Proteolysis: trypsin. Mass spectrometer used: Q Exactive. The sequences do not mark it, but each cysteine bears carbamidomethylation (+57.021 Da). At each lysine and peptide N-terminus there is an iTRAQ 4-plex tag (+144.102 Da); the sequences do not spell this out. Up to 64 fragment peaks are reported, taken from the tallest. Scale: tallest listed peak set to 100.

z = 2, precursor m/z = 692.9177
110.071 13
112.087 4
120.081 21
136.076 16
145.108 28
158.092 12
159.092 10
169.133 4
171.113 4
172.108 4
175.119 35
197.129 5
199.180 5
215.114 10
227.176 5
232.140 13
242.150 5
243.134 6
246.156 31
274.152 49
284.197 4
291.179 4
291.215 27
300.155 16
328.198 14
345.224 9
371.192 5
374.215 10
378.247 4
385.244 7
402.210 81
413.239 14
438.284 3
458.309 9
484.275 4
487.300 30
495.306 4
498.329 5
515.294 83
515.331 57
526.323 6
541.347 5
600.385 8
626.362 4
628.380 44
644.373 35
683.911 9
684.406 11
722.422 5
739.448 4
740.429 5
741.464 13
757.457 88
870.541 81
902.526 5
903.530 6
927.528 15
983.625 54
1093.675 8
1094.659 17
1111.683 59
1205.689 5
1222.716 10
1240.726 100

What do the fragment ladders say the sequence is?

The uncharged mass of the precursor at m/z 692.9177 (2+) is 1383.821 Da.

y-ion ladder, read starting at the C-terminus, from H2O plus a proton (19.018):
y1 175.119: +156.101 = R
y2 232.140: +57.021 = G
y3 345.224: +113.084 = L/I
y4 458.309: +113.085 = L/I
y5 515.331: +57.022 = G
y6 644.373: +129.042 = E
y7 757.457: +113.084 = L/I
y8 870.541: +113.084 = L/I
y9 983.625: +113.084 = L/I
y10 1111.683: +128.058 = Q
From the last y ion to the whole peptide (MH+): 273.15 = E with the terminal +144.10

The b series goes from the N-terminus, and its starting value is a proton (1.007):
b1 274.152: +273.145 = E with the terminal +144.10
b2 402.210: +128.058 = Q
b3 515.294: +113.084 = L/I
b4 628.380: +113.086 = L/I
b5 741.464: +113.084 = L/I
b 927.528: +186.064 = a gap, perhaps W, or A + D, or E + G

The peptide assignment is EQLILEGLLGR, for which the calculated mass is 1383.821 Da. Telling L from I takes more than these masses.

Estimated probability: 0.99
Fragment matches: y7 at 757.457; b3 at 515.294; b2 at 402.210; y8 at 870.541; y10 at 1111.683; y5 at 515.331; y9 at 983.625; b1 at 274.152; b4 at 628.380; y1 at 175.119; y6 at 644.373; a1 at 246.156; a3 at 487.300; intact tag at 145.108; y10-NH3 at 1094.659; LEG internal at 300.155; b7 at 927.528; y3-NH3 at 328.198; ILEG internal at 413.239; y2 at 232.140; b5 at 741.464; y1-NH3 at 158.092; prec-NH3++ at 684.406; y2-NH3 at 215.114; a2 at 374.215; y3 at 345.224; prec-H2O++ at 683.911; y4 at 458.309; a4 at 600.385; y10-H2O at 1093.675; LE internal at 243.134; QL internal at 242.150; LI internal at 227.176; LI-CO internal at 199.180; y7-NH3 at 740.429; y6-H2O at 626.362; imm R-NH3 at 112.087; GL internal at 171.113; GLL internal at 284.197; y7-H2O at 739.448